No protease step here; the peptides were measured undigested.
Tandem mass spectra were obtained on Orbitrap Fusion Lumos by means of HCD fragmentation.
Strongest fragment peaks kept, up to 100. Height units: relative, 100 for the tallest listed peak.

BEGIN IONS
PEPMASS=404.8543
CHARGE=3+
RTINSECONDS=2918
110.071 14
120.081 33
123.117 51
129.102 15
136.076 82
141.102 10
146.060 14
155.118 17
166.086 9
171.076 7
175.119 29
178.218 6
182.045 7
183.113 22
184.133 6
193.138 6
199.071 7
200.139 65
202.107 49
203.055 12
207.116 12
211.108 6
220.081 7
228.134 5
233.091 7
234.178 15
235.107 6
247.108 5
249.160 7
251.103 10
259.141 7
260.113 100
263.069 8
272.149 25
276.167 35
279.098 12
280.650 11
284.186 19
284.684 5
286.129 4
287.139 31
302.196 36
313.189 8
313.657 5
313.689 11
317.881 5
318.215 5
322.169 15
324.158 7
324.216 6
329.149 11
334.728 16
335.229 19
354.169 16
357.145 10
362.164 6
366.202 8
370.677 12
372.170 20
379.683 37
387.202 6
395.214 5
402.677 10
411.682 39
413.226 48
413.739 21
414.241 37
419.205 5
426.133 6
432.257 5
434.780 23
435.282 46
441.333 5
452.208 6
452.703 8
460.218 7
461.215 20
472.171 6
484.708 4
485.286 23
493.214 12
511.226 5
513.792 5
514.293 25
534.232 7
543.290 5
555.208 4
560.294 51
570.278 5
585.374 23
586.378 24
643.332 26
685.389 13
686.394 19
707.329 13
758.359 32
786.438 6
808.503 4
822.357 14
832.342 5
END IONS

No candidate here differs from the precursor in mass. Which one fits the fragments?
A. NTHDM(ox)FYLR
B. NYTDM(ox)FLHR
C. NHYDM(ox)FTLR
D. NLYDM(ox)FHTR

D. Matched b and y ions stand at 1 for A, 1 for B, 1 for C and 12 for D.

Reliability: very strong
Fragment ions:
110.071 → H immonium
120.081 → F immonium
136.076 → Y immonium
175.119 → y(1)
200.139 → a(2)
207.116 → y(3)²⁺
211.108 → b(2)-NH3
228.134 → b(2)
259.141 → y(2)-NH3
276.167 → y(2)
280.650 → y(4)²⁺
322.169 → y(5)-CH4SO²⁺
354.169 → y(5)²⁺
379.683 → y(6)-CH4SO²⁺
395.214 → y(3)-H2O
402.677 → y(6)-H2O²⁺
411.682 → y(6)²⁺
413.226 → y(3)
426.133 → internal-YDM(ox)
461.215 → y(7)-CH4SO²⁺
493.214 → y(7)²⁺
560.294 → y(4)
643.332 → y(5)-CH4SO
707.329 → y(5)
758.359 → y(6)-CH4SO
822.357 → y(6)